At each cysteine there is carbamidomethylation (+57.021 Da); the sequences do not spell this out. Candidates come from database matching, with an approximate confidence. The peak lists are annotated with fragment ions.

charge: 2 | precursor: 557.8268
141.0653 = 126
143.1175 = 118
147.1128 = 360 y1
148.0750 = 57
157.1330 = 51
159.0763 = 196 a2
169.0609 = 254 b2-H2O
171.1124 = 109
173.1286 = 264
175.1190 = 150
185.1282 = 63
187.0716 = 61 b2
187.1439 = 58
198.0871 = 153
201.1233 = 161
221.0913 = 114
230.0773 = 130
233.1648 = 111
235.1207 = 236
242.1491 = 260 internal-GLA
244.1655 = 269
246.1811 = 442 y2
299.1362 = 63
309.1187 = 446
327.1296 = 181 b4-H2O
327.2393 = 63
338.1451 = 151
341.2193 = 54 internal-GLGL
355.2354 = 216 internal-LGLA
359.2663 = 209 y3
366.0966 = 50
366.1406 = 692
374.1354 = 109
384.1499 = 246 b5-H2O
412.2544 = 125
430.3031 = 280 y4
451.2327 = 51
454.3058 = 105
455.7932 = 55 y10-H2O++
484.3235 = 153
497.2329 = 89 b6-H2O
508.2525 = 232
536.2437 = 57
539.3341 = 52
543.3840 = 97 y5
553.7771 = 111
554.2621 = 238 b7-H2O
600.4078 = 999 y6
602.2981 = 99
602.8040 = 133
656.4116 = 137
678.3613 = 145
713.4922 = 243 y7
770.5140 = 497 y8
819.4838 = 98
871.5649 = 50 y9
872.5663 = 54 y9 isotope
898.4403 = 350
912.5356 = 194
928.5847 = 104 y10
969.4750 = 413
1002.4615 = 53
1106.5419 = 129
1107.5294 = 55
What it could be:
* EGGTGLGLAIVK [0.99]
Modifications: none | Share of listed intensity explained: 45% | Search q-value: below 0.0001
Probably co-isolated: YGTFPHAGYGLGFER (3+), giving y1 175.1190, b2 221.0913, y3 451.2327, y4 508.2525, y6 678.3613, y8 898.4403, y9 969.4750, y10 1106.5419

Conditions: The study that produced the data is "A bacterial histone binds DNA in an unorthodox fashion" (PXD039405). Sample conditions: organism: Bdellovibrio bacteriovorus; material: cells; extract: whole cell extract; method: Q Exactive, HCD, 120 min gradient. Digested with trypsin. Ion dissociation was performed by HCD.